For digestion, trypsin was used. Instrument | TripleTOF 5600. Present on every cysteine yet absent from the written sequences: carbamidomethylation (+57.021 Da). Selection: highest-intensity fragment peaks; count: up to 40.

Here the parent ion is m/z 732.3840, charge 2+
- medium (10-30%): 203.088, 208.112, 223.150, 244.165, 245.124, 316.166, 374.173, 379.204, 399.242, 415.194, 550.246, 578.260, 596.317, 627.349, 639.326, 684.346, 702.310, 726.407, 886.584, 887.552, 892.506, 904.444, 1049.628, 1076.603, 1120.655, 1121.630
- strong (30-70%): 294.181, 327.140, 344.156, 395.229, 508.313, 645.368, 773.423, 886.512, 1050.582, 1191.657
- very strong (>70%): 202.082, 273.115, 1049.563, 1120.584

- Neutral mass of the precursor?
  M = (m/z − 1.00728) × 2 = 1462.753 Da.

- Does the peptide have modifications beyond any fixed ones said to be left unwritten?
  The answer is no.

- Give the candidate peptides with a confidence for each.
  SNAAAYLQHLTFK [very strong, 99%]

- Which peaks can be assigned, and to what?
  202.082 b2+, 245.124 a3+, 273.115 b3+, 294.181 y2+, 344.156 b4+, 395.229 y3+, 415.194 b5+, 508.313 y4+, 578.260 b6+, 627.349 y5-H2O+, 645.368 y5+, 773.423 y6+, 886.512 y7+, 1049.563 y8+, 1191.657 y10+

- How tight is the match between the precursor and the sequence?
  Theoretical m/z 732.3857; mass error -2.3 ppm.

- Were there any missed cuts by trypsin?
  No site was missed.

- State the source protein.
  Catenin (cadherin-associated protein), delta 1 (LOC110497211, A0A8K9XAD6), residues 369 to 381; it is shared, with other genes numbering 1.